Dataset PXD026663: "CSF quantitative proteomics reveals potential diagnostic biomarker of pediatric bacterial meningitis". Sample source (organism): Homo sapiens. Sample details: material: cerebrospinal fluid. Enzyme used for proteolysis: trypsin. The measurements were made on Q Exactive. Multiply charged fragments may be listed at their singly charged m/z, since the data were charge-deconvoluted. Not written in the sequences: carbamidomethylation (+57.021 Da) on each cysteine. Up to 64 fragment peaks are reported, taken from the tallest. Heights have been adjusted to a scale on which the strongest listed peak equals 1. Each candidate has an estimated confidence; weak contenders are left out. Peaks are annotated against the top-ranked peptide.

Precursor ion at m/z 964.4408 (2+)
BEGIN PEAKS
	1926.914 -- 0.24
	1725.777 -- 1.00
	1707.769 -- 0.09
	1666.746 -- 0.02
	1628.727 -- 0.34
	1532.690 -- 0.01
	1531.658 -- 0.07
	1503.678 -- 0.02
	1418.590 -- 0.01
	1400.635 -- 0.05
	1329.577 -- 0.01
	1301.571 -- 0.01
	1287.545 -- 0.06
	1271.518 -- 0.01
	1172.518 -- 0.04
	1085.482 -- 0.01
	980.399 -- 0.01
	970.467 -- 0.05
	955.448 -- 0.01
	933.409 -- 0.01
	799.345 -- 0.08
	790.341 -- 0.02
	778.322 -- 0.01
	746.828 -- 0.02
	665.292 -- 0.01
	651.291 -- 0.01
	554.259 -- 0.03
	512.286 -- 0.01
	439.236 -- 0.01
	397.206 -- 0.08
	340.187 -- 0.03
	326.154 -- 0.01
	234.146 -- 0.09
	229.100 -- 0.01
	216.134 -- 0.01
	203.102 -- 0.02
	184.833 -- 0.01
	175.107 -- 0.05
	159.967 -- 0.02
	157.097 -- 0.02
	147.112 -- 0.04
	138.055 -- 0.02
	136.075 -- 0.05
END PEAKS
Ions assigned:
147.112 → y1
234.146 → y2
1085.482 → y9
1172.518 → y10
1287.545 → y11
1400.635 → y12
1628.727 → y14
1725.777 → y15
203.102 → b2
397.206 → b4
980.399 → b9
1271.518 → b12
1418.590 → b13
1531.658 → b14
216.134 → y2-H2O
1707.769 → y15-H2O
175.107 → a2
1503.678 → a14
229.100 → internal-PM
326.154 → internal-PPM
439.236 → internal-PPML
554.259 → internal-PPMLD
136.075 → Y immonium
Possible identities:
- TTPPMLDSDGSFFLYSK + a sodium ion in place of a proton (+21.982 Da) (site open) (90%)
Observed mass: 1926.867 Da